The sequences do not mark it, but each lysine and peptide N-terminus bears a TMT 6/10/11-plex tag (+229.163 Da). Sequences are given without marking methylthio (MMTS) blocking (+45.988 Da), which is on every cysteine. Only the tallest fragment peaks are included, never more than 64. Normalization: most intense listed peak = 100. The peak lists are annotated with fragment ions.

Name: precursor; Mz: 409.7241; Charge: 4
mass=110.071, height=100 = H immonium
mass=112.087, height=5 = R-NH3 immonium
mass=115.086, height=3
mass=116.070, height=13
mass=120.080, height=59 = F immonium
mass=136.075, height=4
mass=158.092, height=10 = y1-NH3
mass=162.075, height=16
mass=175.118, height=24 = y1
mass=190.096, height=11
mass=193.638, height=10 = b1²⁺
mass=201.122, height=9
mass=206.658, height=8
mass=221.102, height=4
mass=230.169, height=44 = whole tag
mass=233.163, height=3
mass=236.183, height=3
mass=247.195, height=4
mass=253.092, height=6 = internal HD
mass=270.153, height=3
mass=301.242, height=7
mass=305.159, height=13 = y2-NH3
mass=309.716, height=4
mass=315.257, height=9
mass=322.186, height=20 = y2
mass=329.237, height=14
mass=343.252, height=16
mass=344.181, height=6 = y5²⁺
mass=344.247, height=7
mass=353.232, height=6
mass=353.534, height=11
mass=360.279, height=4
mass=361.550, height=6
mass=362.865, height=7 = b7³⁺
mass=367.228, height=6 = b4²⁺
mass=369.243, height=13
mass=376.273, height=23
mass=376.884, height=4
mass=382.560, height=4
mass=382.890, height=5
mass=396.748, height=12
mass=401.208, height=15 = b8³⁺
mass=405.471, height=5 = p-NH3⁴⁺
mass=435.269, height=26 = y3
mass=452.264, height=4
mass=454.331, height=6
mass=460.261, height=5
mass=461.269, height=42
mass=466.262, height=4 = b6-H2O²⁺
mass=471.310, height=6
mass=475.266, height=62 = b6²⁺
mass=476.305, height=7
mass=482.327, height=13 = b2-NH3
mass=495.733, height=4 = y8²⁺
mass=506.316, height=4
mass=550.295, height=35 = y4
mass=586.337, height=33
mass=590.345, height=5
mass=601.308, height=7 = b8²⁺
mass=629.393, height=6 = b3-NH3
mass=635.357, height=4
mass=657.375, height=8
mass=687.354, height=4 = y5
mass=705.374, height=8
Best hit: RIFSSEHDIFR [99%]
PTMs: only the fixed ones
Calculated mass: 1634.8732 Da
Precursor mass error: -3.6 ppm
Bonds covered: 8 of 10
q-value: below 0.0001

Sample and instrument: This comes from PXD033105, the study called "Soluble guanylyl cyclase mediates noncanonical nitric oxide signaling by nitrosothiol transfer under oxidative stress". The study covers Mus musculus and Rattus norvegicus. Proteins were subjected to digestion with trypsin. Spectrometer: Q Exactive HF.